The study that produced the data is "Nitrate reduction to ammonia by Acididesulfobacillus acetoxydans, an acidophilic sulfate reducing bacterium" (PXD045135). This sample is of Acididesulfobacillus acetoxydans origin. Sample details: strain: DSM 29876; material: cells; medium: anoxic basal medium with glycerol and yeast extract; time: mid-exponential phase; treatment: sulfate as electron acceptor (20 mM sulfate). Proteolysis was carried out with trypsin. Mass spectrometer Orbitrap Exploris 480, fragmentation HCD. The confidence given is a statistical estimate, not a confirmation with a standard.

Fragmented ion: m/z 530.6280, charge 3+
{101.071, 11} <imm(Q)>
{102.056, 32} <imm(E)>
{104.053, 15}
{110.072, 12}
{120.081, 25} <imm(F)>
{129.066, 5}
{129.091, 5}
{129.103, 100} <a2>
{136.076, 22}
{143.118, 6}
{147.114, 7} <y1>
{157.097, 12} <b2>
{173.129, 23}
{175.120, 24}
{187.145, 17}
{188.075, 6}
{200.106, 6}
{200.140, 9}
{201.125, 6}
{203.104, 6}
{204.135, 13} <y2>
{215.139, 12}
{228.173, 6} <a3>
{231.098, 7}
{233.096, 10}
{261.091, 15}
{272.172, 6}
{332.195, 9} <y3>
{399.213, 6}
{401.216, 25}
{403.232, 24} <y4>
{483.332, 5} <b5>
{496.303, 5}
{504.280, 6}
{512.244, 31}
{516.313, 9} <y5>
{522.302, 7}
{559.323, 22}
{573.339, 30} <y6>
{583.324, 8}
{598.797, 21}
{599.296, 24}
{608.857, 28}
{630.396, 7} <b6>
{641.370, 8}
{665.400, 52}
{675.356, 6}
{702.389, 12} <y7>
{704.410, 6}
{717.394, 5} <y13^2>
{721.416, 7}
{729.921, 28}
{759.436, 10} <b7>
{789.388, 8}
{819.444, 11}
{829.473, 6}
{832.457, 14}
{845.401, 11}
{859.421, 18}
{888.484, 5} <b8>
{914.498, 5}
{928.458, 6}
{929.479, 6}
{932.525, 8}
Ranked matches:
1. GVVKVFEEEGIAQGK (0.99)
PTMs: none
Share of listed intensity explained: 35%
Bond coverage: 11 of 14
Protein: Citrate lyase beta subunit-like (DEACI_2824, A0A8S0XZ75)
Residues: 246-260
Protein's organism: Acididesulfobacillus acetoxydans
Order not shown by the fragments: G1-V2, V3-V5